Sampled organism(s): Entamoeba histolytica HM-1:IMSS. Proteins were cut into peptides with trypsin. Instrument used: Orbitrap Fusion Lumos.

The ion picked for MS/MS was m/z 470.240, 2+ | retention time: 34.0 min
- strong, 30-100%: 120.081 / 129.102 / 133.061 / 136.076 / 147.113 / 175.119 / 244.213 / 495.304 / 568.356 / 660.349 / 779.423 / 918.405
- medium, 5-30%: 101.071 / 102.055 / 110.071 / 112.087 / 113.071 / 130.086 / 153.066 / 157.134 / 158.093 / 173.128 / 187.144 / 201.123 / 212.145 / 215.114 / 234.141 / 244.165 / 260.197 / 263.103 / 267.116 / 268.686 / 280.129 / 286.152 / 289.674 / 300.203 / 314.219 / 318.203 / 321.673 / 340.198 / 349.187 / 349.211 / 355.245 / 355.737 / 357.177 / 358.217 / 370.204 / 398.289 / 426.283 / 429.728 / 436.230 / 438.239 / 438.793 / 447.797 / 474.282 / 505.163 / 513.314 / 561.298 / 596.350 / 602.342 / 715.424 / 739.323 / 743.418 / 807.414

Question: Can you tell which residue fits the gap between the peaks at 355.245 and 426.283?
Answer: A gap of 71.038 fits alanine (A), residue mass 71.037.

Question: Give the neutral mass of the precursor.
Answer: That works out to 938.465 Da: (m/z − 1.00728) × 2.

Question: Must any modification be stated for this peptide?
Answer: Modified: yes (oxidation on M6).

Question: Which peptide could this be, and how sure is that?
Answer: RVVASM[+15.9949]FN
Probability: 99%

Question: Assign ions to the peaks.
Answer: {"R-NH3 immonium": 112.087, "F immonium": 120.081, "y1+": 133.061, "y2-NH3+": 263.103, "y2+": 280.129, "b6-H2O++": 321.673, "b3+": 355.245, "a4+": 398.289, "b4+": 426.283, "p-CH4SO++": 438.239, "b5-H2O+": 495.304, "b5+": 513.314, "b6-CH4SO+": 596.350, "b6+": 660.349, "b7-CH4SO+": 743.418, "a7+": 779.423, "b7+": 807.414}